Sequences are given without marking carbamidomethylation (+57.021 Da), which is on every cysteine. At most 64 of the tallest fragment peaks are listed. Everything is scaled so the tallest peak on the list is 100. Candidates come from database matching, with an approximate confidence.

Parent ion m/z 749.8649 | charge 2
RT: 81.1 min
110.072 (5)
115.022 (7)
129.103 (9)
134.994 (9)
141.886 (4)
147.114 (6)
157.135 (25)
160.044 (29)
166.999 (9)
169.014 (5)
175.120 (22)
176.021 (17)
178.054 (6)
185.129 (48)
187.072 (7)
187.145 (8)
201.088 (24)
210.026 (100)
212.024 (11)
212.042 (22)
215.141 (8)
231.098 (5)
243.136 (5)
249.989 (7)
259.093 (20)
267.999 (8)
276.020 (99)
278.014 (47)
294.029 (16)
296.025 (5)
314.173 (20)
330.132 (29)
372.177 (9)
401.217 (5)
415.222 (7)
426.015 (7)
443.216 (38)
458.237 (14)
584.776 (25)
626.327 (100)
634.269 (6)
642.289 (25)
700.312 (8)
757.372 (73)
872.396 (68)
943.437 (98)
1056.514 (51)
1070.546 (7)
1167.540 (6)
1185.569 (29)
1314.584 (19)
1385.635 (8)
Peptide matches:
1. IAEELADMPAGPER (prob. 99%)
Modified residues: none
Formula: C63H103N17O23S
Calculated mass: 1497.7133 Da
Matched intensity: 61%
Bond coverage: 11 of 13
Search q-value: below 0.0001
Order not fixed by the main ion series: P9-A10, P12-E13
Matched peaks:
* 175.12 = y1
* 401.22 = y3
* 458.24 = y4
* 626.33 = y6
* 757.37 = y7
* 872.40 = y8
* 943.44 = y9
* 1056.51 = y10
* 1185.57 = y11
* 1314.58 = y12
* 1385.64 = y13
* 185.13 = b2
* 314.17 = b3
* 443.22 = b4
* 1167.54 = y11-H2O
* 584.78 = y11-NH3^2+
* 157.14 = a2
* 415.22 = a4
* 187.07 = AD internal
* 201.09 = AE internal
* 215.14 = EL-CO internal
* 231.10 = EE-CO internal
* 243.14 = EL internal
* 259.09 = EE internal
* 330.13 = AEE internal
* 372.18 = EEL internal

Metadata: The protease used was trypsin. MS instrument: Q Exactive.